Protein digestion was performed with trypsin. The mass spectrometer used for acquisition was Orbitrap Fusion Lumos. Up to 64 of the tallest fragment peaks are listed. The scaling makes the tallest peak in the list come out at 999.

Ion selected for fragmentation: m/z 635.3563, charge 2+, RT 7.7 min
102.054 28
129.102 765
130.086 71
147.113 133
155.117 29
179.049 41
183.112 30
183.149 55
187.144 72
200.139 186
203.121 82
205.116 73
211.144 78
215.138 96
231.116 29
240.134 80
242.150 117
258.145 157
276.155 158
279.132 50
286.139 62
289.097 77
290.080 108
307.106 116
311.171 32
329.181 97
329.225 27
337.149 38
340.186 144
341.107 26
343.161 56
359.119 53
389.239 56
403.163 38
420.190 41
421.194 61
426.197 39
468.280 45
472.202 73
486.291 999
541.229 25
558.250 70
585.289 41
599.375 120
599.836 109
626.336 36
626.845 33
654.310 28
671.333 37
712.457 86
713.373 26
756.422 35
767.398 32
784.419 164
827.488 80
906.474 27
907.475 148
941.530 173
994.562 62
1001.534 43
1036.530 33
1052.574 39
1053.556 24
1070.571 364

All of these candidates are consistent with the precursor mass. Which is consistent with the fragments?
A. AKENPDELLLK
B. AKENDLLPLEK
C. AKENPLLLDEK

The answer is B.

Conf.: secure, 99%
Annotation: {"486.291": "y4", "129.102": "y1-H2O", "1070.571": "y9", "200.139": "b2", "941.530": "y8", "784.419": "b7", "276.155": "y2", "258.145": "y2-H2O", "340.186": "int. PLE", "147.113": "y1", "599.375": "y5", "599.836": "y10++", "329.181": "b3", "712.457": "y6", "827.488": "y7", "211.144": "int. LP", "472.202": "int. ENDL", "130.086": "y1-NH3", "558.250": "b5", "994.562": "b9", "343.161": "int. NDL", "389.239": "y3", "183.149": "int. LP-CO", "359.119": "int. END", "468.280": "y4-H2O", "426.197": "b4-NH3", "671.333": "b6", "756.422": "a7", "626.845": "precursor-NH3++", "767.398": "b7-NH3", "311.171": "b3-H2O", "183.112": "b2-NH3", "102.054": "E immonium", "654.310": "b6-NH3", "341.107": "int. END-H2O", "541.229": "b5-NH3"}